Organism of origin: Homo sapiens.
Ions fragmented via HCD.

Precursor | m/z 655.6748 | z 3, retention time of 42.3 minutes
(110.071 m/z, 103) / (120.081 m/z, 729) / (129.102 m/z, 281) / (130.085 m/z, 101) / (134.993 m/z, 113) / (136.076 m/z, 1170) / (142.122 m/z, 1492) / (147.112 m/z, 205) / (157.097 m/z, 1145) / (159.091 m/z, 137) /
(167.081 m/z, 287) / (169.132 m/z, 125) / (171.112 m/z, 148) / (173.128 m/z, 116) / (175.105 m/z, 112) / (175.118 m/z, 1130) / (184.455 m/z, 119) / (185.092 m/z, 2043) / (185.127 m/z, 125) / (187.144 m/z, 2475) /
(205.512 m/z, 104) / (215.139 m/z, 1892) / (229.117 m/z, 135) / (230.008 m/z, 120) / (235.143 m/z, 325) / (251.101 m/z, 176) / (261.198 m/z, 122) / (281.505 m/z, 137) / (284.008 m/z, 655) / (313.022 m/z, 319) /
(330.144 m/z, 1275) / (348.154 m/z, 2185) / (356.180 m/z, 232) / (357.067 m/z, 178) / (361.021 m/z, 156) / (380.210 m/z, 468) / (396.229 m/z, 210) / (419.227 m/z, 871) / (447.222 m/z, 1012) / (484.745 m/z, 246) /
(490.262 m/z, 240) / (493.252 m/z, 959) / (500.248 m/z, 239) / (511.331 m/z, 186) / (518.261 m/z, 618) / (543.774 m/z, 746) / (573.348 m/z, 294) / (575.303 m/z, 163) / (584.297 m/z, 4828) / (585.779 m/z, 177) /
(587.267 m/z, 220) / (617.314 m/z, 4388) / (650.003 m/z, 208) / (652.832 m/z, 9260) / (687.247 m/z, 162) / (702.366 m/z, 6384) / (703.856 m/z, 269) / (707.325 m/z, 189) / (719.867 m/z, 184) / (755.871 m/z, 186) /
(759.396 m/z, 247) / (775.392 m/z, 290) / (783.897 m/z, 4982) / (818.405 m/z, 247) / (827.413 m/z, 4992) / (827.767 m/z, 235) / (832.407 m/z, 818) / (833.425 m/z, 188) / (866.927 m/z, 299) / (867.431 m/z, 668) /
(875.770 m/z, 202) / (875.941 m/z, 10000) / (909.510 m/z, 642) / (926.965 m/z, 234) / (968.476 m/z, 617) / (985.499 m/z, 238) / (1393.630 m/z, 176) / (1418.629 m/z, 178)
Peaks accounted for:
y6: 702.366
y7: 759.396
y7²⁺: 380.210
y9: 985.499
y9²⁺: 493.252
y10²⁺: 543.774
y11²⁺: 617.314
y12²⁺: 652.832
y14²⁺: 783.897
y15²⁺: 827.413
y16²⁺: 875.941
y16³⁺: 584.297
b2: 215.139
y9-NH3: 968.476
y9-NH3²⁺: 484.745
y14-NH3²⁺: 775.392
y15-H2O²⁺: 818.405
y16-H2O²⁺: 866.927
y16-NH3²⁺: 867.431
a2: 187.144
p-NH3³⁺: 650.003
internal PS-CO: 157.097
internal PS-H2O: 167.081
internal VA: 171.112
internal PS: 185.092
internal PSY-H2O: 330.144
internal PSY: 348.154
internal PSYVA: 518.261
immonium F: 120.081
immonium Y: 136.076
ID: ITPSYVAFTPEGERLIGD
Estimated probability: 0.90
Modifications: none
Bonds covered: 9 of 17
Protein's organism: Homo sapiens
Observed mass: 1964.003 Da
Order not fixed by the main ion series: I1-T2, Y5-V6, P10-E11, E13-D18